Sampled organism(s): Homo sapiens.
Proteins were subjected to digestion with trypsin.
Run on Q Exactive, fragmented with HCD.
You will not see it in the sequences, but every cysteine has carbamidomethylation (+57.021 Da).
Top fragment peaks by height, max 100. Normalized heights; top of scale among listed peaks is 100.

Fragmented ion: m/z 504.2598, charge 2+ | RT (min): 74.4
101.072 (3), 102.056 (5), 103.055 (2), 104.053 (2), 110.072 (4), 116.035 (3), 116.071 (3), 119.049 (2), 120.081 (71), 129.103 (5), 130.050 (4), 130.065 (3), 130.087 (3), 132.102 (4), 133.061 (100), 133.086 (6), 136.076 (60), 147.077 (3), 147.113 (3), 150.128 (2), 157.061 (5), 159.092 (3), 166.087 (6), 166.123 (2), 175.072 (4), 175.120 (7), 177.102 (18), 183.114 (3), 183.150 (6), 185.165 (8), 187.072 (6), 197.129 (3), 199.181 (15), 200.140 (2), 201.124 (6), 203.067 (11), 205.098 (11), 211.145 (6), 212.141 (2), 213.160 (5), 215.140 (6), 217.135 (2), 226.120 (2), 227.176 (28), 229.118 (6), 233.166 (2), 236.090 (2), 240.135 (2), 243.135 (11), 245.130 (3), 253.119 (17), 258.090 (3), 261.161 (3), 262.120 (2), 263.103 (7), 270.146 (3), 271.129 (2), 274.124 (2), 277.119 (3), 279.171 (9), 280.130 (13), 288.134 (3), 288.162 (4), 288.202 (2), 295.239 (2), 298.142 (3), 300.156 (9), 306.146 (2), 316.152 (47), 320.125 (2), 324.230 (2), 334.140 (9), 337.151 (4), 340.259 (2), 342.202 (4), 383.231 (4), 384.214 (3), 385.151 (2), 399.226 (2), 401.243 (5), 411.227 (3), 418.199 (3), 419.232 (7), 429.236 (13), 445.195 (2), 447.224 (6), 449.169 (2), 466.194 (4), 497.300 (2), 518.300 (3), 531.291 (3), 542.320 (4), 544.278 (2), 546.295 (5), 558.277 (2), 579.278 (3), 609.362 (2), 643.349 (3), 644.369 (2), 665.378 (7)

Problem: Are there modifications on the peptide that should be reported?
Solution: No, there is none to report.

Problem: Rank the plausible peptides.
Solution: {"SDLLLEGFN": "very high"}

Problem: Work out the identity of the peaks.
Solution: 102.06 = imm. E, 116.04 = y1-NH3, 120.08 = imm. F, 133.06 = y1, 175.07 = a2, 177.10 = internal GF-CO, 187.07 = internal EG, 199.18 = internal LL-CO, 201.12 = internal DL-CO, 203.07 = b2, 205.10 = internal GF, 215.14 = internal LE-CO, 227.18 = internal LL, 229.12 = internal DL, 243.14 = internal LE, 262.12 = y2-H2O, 263.10 = y2-NH3, 280.13 = y2, 298.14 = b3-H2O, 300.16 = internal LEG, 316.15 = b3, 320.13 = y3-NH3, 334.14 = internal EGF, 337.15 = y3, 340.26 = internal LLL, 342.20 = internal DLL, 401.24 = a4, 411.23 = b4-H2O, 429.24 = b4, 447.22 = internal LEGF, 449.17 = y4-NH3, 466.19 = y4, 542.32 = b5, 579.28 = y5

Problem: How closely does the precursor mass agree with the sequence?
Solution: The m/z should be 504.2558 in theory, so the error is +7.9 ppm.